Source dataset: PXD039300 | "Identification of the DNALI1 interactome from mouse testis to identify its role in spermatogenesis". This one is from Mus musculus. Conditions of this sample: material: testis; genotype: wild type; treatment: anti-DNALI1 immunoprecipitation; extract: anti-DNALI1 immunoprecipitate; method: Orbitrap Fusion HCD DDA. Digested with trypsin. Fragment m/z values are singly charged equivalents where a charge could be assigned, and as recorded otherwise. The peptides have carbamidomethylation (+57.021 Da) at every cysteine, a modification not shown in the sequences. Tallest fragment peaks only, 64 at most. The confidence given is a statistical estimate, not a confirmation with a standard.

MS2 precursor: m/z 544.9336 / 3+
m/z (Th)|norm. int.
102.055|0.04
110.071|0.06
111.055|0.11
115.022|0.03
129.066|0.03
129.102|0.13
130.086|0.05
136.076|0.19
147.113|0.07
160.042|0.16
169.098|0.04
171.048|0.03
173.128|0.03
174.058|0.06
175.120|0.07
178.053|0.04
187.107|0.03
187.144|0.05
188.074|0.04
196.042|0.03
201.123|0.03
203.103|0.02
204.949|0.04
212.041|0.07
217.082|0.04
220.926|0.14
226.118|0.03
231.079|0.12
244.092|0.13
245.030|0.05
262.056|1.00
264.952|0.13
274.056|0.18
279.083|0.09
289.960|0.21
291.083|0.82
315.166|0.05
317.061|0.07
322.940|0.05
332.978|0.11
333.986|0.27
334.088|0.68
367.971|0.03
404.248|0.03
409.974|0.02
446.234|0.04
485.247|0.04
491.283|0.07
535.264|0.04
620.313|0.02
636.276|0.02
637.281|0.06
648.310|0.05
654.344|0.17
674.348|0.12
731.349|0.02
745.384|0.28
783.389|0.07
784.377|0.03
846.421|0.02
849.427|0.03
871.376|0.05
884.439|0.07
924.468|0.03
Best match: NKANGYTTEYSASVK
Match probability: 90%
Monoisotopic mass: 1631.7791 Da
Error: -0.1 ppm
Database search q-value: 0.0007
Measured neutral mass: 1631.779 Da
Fragment ions: 102.055 E immonium; 129.102 y1-H2O; 130.086 y1-NH3; 136.076 Y immonium; 147.113 y1; 226.118 b2-NH3; 404.248 y4; 485.247 b5; 491.283 y5; 620.313 a6; 648.310 b6; 654.344 y6; 731.349 b7-H2O; 783.389 y7; 884.439 y8